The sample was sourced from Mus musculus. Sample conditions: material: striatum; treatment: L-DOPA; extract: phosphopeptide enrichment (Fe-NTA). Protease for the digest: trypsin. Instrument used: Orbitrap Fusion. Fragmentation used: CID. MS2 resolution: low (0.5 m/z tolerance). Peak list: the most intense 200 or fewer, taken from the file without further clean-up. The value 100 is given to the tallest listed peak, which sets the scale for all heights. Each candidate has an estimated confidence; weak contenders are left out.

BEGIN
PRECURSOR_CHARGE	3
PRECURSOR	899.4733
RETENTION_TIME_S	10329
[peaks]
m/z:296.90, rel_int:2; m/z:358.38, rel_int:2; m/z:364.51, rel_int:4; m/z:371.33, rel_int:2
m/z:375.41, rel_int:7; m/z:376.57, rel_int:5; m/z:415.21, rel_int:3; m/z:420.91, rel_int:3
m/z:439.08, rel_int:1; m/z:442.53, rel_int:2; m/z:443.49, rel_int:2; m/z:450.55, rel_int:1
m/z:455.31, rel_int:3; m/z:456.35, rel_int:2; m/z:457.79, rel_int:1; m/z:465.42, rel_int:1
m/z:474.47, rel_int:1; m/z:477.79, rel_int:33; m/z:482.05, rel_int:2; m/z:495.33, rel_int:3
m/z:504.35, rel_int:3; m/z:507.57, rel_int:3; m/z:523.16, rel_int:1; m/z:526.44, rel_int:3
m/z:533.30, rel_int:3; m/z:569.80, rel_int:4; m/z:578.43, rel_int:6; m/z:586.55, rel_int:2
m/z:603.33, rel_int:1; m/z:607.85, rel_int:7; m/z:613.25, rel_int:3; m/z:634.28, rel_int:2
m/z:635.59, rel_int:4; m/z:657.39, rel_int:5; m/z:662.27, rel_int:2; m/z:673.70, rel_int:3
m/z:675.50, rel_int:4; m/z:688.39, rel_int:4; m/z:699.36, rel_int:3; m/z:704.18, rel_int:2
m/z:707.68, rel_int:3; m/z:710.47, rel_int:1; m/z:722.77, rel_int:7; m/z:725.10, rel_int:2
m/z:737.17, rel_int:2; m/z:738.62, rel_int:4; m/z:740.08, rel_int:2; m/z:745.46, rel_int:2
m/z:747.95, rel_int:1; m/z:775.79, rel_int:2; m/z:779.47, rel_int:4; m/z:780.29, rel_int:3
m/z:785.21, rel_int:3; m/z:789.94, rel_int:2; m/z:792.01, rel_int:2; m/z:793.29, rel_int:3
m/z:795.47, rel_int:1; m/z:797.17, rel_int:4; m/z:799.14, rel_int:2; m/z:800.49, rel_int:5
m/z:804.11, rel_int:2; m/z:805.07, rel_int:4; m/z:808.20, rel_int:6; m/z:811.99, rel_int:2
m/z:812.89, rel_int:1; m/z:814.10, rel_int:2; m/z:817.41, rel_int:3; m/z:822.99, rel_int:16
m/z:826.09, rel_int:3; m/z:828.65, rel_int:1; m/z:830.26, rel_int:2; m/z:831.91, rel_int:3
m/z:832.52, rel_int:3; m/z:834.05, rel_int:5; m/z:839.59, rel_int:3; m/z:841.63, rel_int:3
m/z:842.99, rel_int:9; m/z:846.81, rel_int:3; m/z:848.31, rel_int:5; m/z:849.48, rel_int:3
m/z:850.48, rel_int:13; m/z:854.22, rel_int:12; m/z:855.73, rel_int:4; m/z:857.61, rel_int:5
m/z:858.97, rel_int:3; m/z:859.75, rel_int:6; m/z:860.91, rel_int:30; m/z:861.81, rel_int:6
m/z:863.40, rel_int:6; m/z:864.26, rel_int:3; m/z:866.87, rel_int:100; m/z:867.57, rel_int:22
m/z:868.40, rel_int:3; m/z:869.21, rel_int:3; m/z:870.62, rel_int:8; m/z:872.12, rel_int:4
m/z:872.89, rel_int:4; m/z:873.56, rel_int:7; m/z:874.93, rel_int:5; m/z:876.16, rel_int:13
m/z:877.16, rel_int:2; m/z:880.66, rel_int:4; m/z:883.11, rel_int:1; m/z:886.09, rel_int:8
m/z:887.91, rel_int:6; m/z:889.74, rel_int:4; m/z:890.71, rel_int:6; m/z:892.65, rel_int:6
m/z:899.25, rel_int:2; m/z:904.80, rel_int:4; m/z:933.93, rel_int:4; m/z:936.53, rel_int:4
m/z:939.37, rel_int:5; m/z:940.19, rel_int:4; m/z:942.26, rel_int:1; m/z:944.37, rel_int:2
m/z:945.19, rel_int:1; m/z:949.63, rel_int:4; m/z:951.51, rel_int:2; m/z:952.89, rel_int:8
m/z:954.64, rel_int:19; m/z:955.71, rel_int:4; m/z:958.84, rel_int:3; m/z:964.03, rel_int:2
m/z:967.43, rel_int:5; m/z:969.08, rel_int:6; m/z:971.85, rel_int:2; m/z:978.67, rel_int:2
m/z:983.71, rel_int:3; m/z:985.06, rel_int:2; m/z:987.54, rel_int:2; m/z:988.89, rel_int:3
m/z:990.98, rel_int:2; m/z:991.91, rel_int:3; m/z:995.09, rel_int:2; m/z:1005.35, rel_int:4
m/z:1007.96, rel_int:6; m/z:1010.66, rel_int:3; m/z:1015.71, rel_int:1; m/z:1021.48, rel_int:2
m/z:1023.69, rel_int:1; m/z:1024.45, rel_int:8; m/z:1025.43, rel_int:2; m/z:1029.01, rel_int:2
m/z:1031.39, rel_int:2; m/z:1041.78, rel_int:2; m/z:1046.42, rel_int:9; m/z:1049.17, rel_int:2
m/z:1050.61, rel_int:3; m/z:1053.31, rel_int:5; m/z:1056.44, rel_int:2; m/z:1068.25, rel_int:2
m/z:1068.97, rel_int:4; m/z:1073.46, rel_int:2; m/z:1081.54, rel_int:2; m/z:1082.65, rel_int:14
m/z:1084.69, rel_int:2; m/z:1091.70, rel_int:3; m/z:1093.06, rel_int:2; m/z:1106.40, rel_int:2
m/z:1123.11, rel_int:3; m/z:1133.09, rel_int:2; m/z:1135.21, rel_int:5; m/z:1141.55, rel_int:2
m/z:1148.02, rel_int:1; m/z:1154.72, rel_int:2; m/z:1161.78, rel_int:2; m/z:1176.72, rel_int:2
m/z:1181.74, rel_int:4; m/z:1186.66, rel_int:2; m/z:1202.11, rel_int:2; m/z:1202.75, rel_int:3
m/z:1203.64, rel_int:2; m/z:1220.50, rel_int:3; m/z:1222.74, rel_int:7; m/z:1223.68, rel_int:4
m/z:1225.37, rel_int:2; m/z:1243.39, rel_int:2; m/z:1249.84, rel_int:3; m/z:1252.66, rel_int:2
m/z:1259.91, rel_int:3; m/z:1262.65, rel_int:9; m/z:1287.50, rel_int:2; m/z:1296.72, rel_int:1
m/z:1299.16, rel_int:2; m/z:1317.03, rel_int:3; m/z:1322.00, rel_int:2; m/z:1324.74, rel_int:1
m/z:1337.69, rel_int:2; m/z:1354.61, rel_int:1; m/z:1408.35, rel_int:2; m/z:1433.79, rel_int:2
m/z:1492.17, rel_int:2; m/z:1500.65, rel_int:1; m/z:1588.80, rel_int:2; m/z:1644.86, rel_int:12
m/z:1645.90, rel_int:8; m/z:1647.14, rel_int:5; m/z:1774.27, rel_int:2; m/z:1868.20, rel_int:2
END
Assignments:
* 375.41 = y_3+
* 892.65 = y_8+
* 1644.86 = y_15+
* 822.99 = y_15++
* 954.64 = b_5-H3PO4+
* 477.79 = b_5-H3PO4++
* 854.22 = b_12-H3PO4++
* 939.37 = b_14-H3PO4++
* 866.87 = prec-H3PO4+++
* 955.71 = b_5-H3PO4+ 13C
* 1645.90 = y_15+ 13C
Top candidate: (+229.16)-QGLK(+229.16)S(+79.97)PPESLNDLGAFESLR, probable
Mods: a TMT 6/10/11-plex tag on the N-terminus, a TMT 6/10/11-plex tag on K4 and phosphorylation on S5
Formula: C110[13C]8H193N28[15N]2O39P
Bond coverage: 3 of 19
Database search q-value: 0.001
From protein: Syndetin (Vps50, Q8CI71)
Position in protein: 11-30
Protein's organism: Mus musculus
Stretches of unproven order: Q1-S5, P6-D12, L13-E17, S18-R20